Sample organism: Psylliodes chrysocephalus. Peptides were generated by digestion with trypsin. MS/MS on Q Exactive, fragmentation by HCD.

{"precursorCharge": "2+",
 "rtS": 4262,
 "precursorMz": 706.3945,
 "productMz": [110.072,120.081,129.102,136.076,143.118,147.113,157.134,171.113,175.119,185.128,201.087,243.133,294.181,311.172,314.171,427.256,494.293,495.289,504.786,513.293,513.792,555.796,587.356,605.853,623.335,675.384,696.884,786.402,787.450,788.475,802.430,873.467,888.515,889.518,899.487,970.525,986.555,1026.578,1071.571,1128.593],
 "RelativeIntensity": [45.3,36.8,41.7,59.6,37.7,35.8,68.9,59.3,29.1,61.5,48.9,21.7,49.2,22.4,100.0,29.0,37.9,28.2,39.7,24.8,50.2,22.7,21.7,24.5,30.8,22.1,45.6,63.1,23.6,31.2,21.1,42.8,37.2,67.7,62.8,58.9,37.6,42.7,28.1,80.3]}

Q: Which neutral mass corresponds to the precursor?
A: 1410.774 Da = 2 × (m/z − 1.00728).

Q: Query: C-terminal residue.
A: K (lysine).

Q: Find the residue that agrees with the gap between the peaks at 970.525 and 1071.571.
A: Here the gap is 101.046, a match for threonine (T) with its residue mass of 101.048.

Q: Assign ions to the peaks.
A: y1 +K at 147.113; y2 +F at 294.181; y4 +TV at 494.293; y5 +E at 623.335; y6 +Y at 786.402; y7 +L at 899.487; y8 +A at 970.525; y9 +T at 1071.571; y10 +G at 1128.593; b2 +LG at 171.113; y1-H2O at 129.102; y10-H2O^2 at 555.796; b6-H2O at 495.289; a2 at 143.118; internal-AL-CO at 157.134; internal-AL at 185.128; imm. F at 120.081; imm. Y at 136.076

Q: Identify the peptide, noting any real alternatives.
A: LGLGTALYETVFK
Estimated confidence: confident